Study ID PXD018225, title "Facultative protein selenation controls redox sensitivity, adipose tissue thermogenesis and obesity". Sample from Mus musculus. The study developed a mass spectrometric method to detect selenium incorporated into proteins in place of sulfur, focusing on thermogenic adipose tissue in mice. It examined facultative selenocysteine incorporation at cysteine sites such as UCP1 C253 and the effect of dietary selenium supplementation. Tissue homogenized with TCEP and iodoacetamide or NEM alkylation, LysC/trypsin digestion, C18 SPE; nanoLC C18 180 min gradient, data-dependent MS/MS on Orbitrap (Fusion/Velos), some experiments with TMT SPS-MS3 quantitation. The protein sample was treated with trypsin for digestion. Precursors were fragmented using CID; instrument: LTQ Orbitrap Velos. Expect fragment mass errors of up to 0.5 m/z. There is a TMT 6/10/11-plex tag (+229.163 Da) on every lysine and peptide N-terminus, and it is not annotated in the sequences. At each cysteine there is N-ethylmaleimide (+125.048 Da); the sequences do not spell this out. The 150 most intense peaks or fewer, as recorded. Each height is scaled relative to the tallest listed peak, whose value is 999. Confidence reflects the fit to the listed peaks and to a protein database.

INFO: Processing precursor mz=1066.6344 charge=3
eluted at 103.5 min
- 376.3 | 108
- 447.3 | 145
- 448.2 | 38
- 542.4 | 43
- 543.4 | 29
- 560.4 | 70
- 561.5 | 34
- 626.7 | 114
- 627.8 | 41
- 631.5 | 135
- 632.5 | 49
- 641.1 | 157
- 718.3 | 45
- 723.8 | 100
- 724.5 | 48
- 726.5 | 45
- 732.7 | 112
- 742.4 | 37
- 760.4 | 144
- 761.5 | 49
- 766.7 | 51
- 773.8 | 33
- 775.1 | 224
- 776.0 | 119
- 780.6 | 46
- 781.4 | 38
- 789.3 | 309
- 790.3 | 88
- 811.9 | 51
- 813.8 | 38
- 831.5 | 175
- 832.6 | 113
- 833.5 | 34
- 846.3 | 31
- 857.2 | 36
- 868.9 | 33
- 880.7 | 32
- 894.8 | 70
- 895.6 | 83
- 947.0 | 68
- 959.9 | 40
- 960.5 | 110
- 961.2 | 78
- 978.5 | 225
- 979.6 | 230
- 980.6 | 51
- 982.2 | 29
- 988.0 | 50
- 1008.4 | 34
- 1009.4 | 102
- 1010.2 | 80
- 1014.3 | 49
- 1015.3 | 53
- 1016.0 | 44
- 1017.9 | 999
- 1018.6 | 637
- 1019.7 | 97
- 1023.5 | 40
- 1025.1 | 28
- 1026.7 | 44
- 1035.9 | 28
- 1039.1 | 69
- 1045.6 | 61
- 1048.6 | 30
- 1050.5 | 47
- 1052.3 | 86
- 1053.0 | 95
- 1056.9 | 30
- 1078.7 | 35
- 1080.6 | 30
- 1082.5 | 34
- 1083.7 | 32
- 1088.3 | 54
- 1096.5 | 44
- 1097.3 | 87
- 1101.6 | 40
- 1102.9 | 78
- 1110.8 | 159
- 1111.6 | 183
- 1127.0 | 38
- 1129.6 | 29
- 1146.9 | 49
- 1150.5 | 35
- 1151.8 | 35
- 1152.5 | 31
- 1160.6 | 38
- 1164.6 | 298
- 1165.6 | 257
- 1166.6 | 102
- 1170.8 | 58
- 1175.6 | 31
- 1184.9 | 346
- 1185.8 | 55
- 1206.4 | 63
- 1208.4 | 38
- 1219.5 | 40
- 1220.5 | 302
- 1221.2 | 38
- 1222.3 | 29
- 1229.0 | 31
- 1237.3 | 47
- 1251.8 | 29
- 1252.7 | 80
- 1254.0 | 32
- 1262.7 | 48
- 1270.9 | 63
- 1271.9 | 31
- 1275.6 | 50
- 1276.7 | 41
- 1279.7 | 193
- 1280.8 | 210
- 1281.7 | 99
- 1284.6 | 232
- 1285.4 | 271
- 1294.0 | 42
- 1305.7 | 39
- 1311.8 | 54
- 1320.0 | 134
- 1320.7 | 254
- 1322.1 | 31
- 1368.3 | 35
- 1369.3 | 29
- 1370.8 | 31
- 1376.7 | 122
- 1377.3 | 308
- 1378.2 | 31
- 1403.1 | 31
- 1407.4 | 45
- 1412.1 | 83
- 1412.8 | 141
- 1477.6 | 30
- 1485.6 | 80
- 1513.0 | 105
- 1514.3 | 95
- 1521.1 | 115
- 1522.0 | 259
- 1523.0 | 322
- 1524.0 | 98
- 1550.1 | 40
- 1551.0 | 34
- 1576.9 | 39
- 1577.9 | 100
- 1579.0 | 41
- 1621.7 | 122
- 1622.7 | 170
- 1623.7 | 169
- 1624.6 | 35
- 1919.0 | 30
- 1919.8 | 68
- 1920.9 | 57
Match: RILNKPVPSLPNMDSVFAEAIAK
Certainty: 0.99
Modified residues: only the fixed ones
Calculated monoisotopic mass: 3196.8615 Da
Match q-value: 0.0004
Protein match: Peroxisomal bifunctional enzyme (Ehhadh, Q9DBM2)
Position in protein: 195-217
Taxon: Mus musculus
Stretches of unproven order: R1-N4, K5-S9, P11-M13, S15-V16
Fragment annotation: y(1) = 376.3, y(2) = 447.3, y(2) isotope = 448.2, y(3) = 560.4, y(3) isotope = 561.5, y(4) = 631.5, y(4) isotope = 632.5, b(4) = 726.5, b(9)++ = 732.7, y(5) = 760.4, y(5) isotope = 761.5, b(10)++ = 789.3, y(6) = 831.5, y(6) isotope = 832.6, y(7) = 978.5, y(17)++ or b(14)-NH3++ = 1009.4, b(14)++ = 1017.9, b(15)-H2O++ = 1052.3, b(16)++ = 1110.8, y(9) = 1164.6, y(9) isotope = 1165.6, y(10) = 1279.7, b(19)++ or y(20)-H2O++ = 1284.6, b(20)++ = 1320.0, b(21)++ or b(8) = 1376.7, b(22)++ = 1412.1, b(10) = 1576.9, y(13) = 1621.7